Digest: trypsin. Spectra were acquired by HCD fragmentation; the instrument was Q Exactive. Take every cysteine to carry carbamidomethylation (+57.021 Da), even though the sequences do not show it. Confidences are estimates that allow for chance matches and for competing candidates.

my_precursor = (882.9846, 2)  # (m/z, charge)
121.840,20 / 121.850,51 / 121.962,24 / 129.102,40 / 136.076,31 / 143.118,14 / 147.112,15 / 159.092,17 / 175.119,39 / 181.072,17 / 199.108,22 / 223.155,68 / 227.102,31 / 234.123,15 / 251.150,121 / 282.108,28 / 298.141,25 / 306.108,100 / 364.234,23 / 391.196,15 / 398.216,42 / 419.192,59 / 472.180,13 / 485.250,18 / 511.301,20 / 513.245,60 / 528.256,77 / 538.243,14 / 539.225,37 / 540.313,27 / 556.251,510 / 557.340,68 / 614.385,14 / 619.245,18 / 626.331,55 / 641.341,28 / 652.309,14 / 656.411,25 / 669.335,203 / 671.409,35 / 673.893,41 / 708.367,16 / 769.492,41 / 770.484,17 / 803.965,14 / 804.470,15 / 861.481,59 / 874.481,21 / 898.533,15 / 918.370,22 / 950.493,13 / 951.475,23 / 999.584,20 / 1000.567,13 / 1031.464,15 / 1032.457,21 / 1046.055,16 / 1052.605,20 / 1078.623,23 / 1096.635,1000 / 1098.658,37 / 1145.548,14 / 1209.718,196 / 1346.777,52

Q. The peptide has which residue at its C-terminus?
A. Residue: arginine (R).

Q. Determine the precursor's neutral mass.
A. 1763.955 Da, i.e. (m/z − 1.00728) × 2.

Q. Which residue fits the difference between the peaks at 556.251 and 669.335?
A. The difference is 113.084, which corresponds to leucine or isoleucine (L/I), residue mass 113.084.

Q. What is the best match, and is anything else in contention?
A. [+43.0058]-DFLHLPTEIVPATLR - 0.85

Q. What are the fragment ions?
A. 175.119 [y1], 557.340 [y5], 656.411 [y6], 769.492 [y7], 898.533 [y8], 999.584 [y9], 1096.635 [y10], 1209.718 [y11], 1346.777 [y12], 673.893 [y12 2+], 803.965 [y14 2+], 306.108 [b2], 419.192 [b3], 556.251 [b4], 669.335 [b5], 540.313 [y5-NH3], 1078.623 [y10-H2O], 538.243 [b4-H2O], 391.196 [a3], 528.256 [a4], 641.341 [a5], 199.108 [internal PT], 223.155 [internal LH-CO], 251.150 [internal LH], 364.234 [internal LHL], 398.216 [internal FLH], 511.301 [internal FLHL], 804.470 [y14 2+ isotope]

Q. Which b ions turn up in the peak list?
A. b2, b3, b4 and b5.

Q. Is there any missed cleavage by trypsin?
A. No.

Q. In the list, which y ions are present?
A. y1, y5, y6, y7, y8, y9, y10, y11, y12 and y14.

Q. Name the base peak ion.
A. Peak m/z 1096.635 -> y10: the last 10 residues (PTEIVPATLR), charge 1+.